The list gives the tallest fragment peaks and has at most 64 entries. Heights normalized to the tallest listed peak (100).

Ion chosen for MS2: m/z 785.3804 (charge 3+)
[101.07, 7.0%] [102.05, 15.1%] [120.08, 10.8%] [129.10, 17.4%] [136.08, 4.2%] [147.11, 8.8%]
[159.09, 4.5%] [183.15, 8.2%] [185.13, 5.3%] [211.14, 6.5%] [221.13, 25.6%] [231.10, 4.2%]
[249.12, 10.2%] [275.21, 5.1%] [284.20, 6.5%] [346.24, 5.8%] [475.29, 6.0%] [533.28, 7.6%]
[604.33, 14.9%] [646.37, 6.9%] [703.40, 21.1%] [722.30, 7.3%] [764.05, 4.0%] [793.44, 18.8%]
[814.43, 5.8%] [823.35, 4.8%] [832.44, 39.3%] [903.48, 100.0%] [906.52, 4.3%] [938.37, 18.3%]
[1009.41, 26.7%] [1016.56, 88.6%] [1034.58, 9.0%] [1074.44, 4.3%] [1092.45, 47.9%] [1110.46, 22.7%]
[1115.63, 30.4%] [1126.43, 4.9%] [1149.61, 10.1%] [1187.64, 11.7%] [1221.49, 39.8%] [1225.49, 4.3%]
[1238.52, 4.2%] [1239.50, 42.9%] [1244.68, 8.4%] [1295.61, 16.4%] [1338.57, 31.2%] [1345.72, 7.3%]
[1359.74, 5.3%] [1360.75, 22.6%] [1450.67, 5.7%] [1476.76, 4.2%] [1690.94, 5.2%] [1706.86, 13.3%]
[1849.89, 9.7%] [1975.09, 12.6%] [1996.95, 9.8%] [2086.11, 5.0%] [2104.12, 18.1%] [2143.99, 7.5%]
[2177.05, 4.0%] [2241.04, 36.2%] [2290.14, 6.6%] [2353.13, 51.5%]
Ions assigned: {"147.11": "y1 +K", "275.21": "y2 +K", "346.24": "y3 +A", "475.29": "y4 +E", "604.33": "y5 +E", "703.40": "y6 +V", "832.44": "y7 +E", "903.48": "y8 +A", "1016.56": "y9 +L", "1115.63": "y10 +V", "1244.68": "y11 +Q(deam)", "1345.72": "y12 +T", "1849.89": "y17", "1996.95": "y18 +F", "2143.99": "y19 +M(ox)", "2241.04": "y20 +P", "211.14": "b2 +LP", "722.30": "b6", "823.35": "b7 +T", "938.37": "b8 +D", "1009.41": "b9 +A", "1110.46": "b10 +T", "1239.50": "b11 +Q(deam)", "1338.57": "b12 +V", "129.10": "y1-H2O", "814.43": "y7-H2O", "2177.05": "y20-CH4SO", "1092.45": "b10-H2O", "1221.49": "b11-H2O", "183.15": "a2", "764.05": "precursor-CH4SO(3+)", "185.13": "int LA", "231.10": "int TQ(deam)", "284.20": "int VLA", "102.05": "immonium E", "120.08": "immonium F"}
Proposed sequence: LPM(ox)FGC(cam)TDATQ(deam)VLAEVEEAKK
Conf.: firm
Explained intensity: 71% | Cleavages seen: 19 of 20 | Observed mass: 2353.119 Da | Order not shown by the fragments: G5-C6

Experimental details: The sample under study is from Nicotiana benthamiana. The sample: material: leaf nuclear fractions and isolated Cajal bodies; extract: fluorescence-activated sorted nuclei and particles, crosslink reversed; method: label-free, Orbitrap Exploris 480, top20 HCD; pooled peak list. The proteins had been digested by trypsin. Peaks come from MaxQuant's processed lists, in which most multiply charged fragments are given as 1+.